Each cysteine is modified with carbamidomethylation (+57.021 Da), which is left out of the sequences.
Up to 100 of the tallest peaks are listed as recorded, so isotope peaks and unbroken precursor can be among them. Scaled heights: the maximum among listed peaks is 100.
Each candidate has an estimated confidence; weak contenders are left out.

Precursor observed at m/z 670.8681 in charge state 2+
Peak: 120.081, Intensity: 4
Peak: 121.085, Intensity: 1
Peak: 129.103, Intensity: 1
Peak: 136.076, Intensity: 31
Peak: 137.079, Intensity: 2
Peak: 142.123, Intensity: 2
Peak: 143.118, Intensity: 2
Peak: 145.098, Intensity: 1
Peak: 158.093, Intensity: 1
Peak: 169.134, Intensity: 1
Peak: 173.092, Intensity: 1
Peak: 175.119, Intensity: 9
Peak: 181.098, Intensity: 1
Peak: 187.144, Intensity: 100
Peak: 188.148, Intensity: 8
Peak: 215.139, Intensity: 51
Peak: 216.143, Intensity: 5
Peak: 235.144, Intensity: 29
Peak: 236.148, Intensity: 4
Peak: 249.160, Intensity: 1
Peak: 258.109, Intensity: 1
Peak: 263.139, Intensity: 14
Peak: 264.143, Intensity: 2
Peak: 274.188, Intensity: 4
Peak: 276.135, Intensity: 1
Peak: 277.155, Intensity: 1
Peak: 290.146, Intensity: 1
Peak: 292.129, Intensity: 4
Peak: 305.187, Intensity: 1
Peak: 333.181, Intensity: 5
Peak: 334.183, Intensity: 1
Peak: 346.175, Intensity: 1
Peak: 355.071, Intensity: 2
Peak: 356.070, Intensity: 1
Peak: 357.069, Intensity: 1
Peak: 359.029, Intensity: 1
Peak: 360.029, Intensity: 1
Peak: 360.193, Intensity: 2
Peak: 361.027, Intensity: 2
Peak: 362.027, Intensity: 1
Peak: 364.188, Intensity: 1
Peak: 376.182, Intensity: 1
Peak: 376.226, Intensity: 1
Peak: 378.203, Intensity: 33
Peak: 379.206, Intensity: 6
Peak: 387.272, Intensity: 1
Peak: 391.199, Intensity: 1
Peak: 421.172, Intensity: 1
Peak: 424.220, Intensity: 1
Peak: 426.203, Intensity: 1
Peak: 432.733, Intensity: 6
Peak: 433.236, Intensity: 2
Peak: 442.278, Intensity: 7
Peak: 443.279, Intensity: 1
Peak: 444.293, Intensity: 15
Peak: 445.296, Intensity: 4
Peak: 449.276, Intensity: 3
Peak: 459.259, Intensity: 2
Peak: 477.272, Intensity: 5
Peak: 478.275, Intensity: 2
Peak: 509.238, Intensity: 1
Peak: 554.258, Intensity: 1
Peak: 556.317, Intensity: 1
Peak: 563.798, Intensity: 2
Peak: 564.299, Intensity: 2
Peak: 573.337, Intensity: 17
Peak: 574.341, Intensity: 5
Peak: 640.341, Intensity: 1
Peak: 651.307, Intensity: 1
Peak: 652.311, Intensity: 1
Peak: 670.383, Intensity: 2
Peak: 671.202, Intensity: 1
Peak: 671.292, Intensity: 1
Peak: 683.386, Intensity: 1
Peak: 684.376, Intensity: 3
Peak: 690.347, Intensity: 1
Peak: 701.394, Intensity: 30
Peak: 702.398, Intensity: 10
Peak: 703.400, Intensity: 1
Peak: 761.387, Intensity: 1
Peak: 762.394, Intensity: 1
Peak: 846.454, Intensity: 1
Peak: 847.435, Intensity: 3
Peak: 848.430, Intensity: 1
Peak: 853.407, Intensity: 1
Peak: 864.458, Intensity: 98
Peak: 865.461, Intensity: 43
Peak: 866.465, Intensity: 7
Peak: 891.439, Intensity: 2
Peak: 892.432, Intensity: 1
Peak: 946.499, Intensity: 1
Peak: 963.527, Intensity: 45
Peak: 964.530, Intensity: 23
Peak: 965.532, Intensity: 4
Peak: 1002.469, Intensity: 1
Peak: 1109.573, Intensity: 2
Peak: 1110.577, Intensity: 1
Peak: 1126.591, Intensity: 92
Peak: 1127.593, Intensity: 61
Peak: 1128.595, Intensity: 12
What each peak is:
  136.076 imm(Y)
  137.079 imm(Y) iso1
  158.093 y1-NH3
  175.119 y1
  187.144 a2
  188.148 a2 iso1
  215.139 b2
  216.143 b2 iso1
  235.144 YV-CO internal
  236.148 YV-CO internal iso1
  249.160 IY-CO internal
  258.109 QE internal
  263.139 YV internal
  264.143 YV internal iso1
  274.188 y2
  277.155 IY internal
  292.129 YQ internal
  360.193 b3-H2O
  376.226 IYV internal
  378.203 b3
  379.206 b3 iso1
  387.272 y3
  391.199 VYQ internal
  421.172 YQE internal
  424.220 y7-NH3++
  426.203 YVY internal
  432.733 y7++
  433.236 y7++ iso1
  444.293 y4
  445.296 y4 iso1
  449.276 a4
  459.259 b4-H2O
  477.272 b4
  478.275 b4 iso1
  554.258 YVYQ internal
  563.798 y9++
  564.299 y9++ iso1
  573.337 y5
  574.341 y5 iso1
  640.341 b5
  683.386 y6-H2O
  701.394 y6
  702.398 y6 iso1
  703.400 y6 iso2
  846.454 y7-H2O
  847.435 y7-NH3
  864.458 y7
  865.461 y7 iso1
  866.465 y7 iso2
  946.499 y8-NH3
  963.527 y8
  964.530 y8 iso1
  965.532 y8 iso2
  1109.573 y9-NH3
  1110.577 y9-NH3 iso1
  1126.591 y9
  1127.593 y9 iso1
  1128.595 y9 iso2
Ranked matches:
- TIYVYQEGLVR (99%)
Theoretical neutral mass: 1339.7136 Da | Precursor error: +6.0 ppm | Matched intensity: 93% | Bond coverage: 9 of 10 | From protein: Probable tubulin polyglutamylase TTLL2 (TTLL2, Q9BWV7) | Position in protein: 269-279 | Neutral mass: 1339.722 Da | Order not fixed by the main ion series: T1-I2

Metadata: The sample analysed here came from Homo sapiens. Spectra were acquired by HCD fragmentation.